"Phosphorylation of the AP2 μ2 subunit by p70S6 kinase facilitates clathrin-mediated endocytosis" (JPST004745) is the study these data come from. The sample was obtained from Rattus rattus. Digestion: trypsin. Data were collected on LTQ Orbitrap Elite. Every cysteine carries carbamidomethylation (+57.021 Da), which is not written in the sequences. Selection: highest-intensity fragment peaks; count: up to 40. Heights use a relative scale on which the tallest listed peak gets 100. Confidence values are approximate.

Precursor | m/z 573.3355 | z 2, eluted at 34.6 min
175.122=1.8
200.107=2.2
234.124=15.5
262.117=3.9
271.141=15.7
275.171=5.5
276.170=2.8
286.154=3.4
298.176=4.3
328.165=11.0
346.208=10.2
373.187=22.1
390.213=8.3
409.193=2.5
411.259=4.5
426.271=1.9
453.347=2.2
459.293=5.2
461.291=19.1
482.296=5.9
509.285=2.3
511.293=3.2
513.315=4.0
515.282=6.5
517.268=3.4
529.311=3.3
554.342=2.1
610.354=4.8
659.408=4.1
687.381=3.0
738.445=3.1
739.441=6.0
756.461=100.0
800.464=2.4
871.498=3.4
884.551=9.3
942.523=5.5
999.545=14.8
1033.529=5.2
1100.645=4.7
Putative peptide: NFKPSLLAQK
Conf.: very high, 99%
Precursor error: -3.5 ppm | Explained intensity: 67% | Observed mass: 1144.656 Da
Ion assignments: 756.461 = y7, 373.187 = b3-17, 234.124 = a2, 346.208 = y3, 884.551 = y8, 390.213 = b3, 739.441 = y7-17, 482.296 = int. PSLLA, 275.171 = y2, 459.293 = y4, 610.354 = int. PSLLAQ, 411.259 = int. PSLL, 298.176 = int. PSL, 659.408 = y6, 262.117 = b2, 871.498 = b8, 738.445 = y7-18, 687.381 = b6, 276.170 = int. FK, 800.464 = b7, 426.271 = int. KPSL